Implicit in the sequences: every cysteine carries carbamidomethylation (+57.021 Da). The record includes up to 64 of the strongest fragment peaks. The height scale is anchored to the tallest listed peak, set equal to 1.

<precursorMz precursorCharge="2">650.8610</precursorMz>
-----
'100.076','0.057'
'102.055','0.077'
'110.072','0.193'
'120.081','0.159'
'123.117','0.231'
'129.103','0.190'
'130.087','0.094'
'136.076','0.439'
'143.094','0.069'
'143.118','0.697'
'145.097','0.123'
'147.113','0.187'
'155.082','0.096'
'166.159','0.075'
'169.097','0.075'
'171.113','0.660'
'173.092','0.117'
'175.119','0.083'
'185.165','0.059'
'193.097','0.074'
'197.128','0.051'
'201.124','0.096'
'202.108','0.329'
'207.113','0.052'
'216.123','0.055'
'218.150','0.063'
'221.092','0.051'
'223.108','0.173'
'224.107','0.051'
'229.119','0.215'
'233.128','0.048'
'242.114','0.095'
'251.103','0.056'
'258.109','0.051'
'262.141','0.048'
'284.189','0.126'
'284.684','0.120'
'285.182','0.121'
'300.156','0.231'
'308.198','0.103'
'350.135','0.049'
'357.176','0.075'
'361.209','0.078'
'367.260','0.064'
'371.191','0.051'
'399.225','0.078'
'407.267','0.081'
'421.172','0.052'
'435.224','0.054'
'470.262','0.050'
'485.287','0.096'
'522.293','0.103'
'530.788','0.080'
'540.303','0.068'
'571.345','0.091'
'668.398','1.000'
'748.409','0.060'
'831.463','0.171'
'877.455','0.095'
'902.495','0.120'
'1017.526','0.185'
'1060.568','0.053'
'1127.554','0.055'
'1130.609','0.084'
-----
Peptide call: AVLDAYPPIVDK, probability 0.99
Mods: none
Monoisotopic mass: 1299.7075 Da
Precursor mass error: -0.0 ppm
Backbone bonds with an ion: 9 of 11
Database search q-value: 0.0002
Taxon: Ectocarpus siliculosus
Observed mass: 1299.707 Da
Order taken from the database: A1-V2, P8-I9
Peak labels:
  129.103 y1-18
  130.087 y1-17
  136.076 Imm-Y
  143.118 a2
  147.113 y1
  171.113 b2
  201.124 int. LD-28
  229.119 int. LD
  262.141 y2
  300.156 int. LDA
  308.198 int. PPI
  350.135 int. DAY
  361.209 y3
  399.225 b4
  407.267 int. PPIV
  470.262 b5
  522.293 int. PPIVD
  571.345 y5
  668.398 y6
  831.463 y7
  902.495 y8
  1017.526 y9
  1130.609 y10

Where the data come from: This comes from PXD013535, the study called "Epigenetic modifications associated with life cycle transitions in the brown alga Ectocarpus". Species: Ectocarpus siliculosus. The sample: strain: Ec32; material: histones from isolated nuclei; extract: acid-extracted histones, SDS-PAGE gel band, protease digest. Protease: trypsin. Fragmentation: HCD; instrument: Q Exactive HF-X.